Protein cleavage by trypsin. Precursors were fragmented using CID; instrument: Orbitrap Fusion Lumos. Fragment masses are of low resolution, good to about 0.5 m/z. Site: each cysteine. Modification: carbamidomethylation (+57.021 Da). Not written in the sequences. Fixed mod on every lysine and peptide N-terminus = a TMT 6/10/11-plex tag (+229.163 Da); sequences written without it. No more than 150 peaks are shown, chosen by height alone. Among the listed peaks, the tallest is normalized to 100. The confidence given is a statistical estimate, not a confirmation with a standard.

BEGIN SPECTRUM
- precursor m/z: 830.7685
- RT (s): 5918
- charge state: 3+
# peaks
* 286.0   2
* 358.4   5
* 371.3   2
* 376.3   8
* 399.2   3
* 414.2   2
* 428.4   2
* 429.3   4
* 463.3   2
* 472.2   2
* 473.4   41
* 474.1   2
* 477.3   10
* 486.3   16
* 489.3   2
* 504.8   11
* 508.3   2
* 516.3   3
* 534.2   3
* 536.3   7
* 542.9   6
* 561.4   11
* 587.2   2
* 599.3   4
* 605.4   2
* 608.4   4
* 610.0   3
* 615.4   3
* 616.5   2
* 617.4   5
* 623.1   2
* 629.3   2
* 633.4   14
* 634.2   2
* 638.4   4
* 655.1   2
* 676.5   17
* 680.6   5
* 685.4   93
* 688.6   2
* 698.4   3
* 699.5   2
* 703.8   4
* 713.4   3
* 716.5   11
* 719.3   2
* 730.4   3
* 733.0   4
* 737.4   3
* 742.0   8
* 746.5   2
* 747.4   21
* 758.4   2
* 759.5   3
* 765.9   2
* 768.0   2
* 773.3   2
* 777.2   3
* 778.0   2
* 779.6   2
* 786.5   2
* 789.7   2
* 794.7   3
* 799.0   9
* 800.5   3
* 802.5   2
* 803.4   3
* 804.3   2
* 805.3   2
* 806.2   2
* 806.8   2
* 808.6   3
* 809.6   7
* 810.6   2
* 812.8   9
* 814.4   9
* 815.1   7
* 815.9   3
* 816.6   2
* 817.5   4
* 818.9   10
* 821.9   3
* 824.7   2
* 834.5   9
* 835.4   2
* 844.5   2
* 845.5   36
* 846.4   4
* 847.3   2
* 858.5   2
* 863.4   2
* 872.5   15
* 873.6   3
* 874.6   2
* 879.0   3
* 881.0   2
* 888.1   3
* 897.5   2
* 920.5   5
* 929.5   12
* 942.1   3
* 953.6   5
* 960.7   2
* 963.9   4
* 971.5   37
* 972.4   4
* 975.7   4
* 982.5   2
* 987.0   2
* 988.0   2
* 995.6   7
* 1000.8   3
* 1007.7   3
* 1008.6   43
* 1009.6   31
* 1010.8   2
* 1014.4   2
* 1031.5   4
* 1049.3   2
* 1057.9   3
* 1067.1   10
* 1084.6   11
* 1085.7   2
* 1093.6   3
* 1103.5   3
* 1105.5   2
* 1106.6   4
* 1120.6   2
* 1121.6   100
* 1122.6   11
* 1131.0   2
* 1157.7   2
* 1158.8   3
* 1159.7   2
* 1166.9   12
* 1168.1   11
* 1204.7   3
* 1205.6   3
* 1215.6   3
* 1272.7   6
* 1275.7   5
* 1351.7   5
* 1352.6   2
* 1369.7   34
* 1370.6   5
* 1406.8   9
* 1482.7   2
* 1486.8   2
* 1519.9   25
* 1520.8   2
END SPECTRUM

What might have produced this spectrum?
QASTVEYLPGMLHSNCPK
Reliability: firm, 99%

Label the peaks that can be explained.
376.3,y1
429.3,b2
473.4,y2
486.3,y6 2+
504.8,b7 2+
516.3,b3
561.4,b8 2+
617.4,b4
633.4,y3
634.2,y3 13C
638.4,b10 2+
676.5,y10-H2O 2+
685.4,y10 2+
698.4,b5-H2O
716.5,b5
730.4,y4-NH3
742.0,y11 2+
747.4,y4
814.4,y12-H2O 2+
834.5,y5
835.4,y5 13C
845.5,b6
846.4,b6 13C
872.5,b14 2+
888.1,y13 2+
929.5,b15 2+
971.5,y6
972.4,y6 13C
988.0,y15 2+
1008.6,b7
1067.1,y17 2+
1084.6,y7
1085.7,y7 13C
1121.6,b8
1122.6,b8 13C
1215.6,y8
1272.7,y9
1275.7,b10
1369.7,y10
1370.6,y10 13C
1406.8,b11
1519.9,b12
1520.8,b12 13C

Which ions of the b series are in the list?
b2, b3, b4, b5, b6, b7, b8, b10, b11, b12, b14 and b15.